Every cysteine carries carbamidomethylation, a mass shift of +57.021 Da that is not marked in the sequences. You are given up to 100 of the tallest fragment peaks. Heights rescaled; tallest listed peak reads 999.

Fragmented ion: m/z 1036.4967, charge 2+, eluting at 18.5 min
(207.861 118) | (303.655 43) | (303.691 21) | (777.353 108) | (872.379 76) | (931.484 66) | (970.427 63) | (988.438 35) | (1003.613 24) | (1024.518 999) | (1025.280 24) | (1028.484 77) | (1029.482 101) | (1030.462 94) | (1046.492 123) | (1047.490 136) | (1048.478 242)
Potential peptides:
* AMHRELQSALDDVESGSAR | weak
Peak identities: b9 1024.518 | y10-H2O 1030.462 | y10 1048.478

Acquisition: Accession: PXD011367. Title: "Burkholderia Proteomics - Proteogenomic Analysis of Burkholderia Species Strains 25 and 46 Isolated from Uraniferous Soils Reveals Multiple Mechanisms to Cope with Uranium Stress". Source organism: Burkholderia sp. H5.7(2011). The sample: strain: SRS-46; genome: SAMN08567954; material: cells; treatment: uranyl nitrate; dose: 1000 µM uranium; time: 1 day; medium: 4 M medium with 0.04% yeast extract. Protease for the digest: trypsin. Instrument of acquisition: Q Exactive.